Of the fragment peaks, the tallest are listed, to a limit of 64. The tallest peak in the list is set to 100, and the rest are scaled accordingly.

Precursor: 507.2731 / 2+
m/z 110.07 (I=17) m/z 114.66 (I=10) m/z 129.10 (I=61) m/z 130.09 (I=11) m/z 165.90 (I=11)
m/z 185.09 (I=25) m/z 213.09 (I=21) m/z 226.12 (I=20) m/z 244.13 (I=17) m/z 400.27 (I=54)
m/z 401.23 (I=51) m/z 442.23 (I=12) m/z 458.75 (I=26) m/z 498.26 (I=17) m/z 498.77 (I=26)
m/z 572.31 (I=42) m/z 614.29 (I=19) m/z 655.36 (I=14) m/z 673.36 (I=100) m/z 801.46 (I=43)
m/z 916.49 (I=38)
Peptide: PDKTGDKPR
How sure: 0.99
Alternatives: none in contention
Molecular formula: C42H72N14O15 | Precursor mass error: +1.5 ppm | Explained intensity: 70% | Cleavages seen: 5 of 8 | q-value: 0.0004 | Order not fixed by the main ion series: G5-D6, K7-R9
What each peak is: 185.09 (a2), 213.09 (b2), 244.13 (int. DK), 400.27 (y3), 401.23 (y7++), 442.23 (b4), 458.75 (y8++), 498.26 (parent-H2O++), 572.31 (y5), 673.36 (y6), 801.46 (y7), 916.49 (y8)

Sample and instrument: The analysed material came from Mus musculus. Digested with trypsin. Run on Orbitrap Exploris 480, fragmented with HCD.